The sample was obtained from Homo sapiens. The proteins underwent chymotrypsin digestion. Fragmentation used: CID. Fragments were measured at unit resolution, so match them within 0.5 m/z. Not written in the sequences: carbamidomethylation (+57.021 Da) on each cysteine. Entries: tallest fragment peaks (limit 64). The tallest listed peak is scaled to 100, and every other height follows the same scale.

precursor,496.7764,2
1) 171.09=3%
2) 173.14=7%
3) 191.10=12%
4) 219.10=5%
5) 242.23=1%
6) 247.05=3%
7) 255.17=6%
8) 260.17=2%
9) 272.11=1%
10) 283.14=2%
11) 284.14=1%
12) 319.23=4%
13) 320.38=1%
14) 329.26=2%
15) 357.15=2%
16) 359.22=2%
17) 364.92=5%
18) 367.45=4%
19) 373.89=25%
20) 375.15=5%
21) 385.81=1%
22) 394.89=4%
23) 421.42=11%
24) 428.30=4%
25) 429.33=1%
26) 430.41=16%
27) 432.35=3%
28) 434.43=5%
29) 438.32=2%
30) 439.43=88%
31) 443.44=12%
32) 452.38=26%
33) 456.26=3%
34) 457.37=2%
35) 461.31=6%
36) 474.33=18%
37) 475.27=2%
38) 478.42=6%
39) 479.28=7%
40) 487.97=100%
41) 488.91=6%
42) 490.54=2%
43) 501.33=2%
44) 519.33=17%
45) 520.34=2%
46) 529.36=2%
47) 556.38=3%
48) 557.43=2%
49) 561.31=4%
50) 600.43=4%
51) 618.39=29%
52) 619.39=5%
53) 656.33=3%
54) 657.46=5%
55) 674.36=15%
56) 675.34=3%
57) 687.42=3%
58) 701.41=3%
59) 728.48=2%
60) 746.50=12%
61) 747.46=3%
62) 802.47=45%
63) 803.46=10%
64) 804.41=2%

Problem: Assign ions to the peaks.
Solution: 487.97: precursor-H2O++ | 439.43: y8++ | 802.47: b7+ | 618.39: y6+ | 452.38: b8++ | 373.89: y7++ | 474.33: b4+ | 519.33: y5+ | 430.41: y8-H2O++ | 674.36: b6+ | 443.44: b8-H2O++ | 191.10: y2+ | 746.50: y7+ | 803.46: b7+ 13C | 173.14: y2-H2O+ | 619.39: y6+ 13C | 219.10: a2+ | 375.15: b3+ | 600.43: y6-H2O+ | 319.23: y3+ | 561.31: b5+ | 456.26: b4-H2O+ | 747.46: y7+ 13C | 432.35: y4+ | 247.05: b2+ | 656.33: b6-H2O+ | 675.34: b6+ 13C | 475.27: b4+ 13C | 520.34: y5+ 13C | 260.17: y5++

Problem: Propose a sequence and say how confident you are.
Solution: DMKVSLKTA 0.99

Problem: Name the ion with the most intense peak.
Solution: m/z 487.97, ion precursor-H2O++, the whole peptide after loss of water.

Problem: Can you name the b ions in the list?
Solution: b2, b3, b4, b5, b6, b7 and b8.

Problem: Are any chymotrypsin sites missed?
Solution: The sequence shows 1: after L6.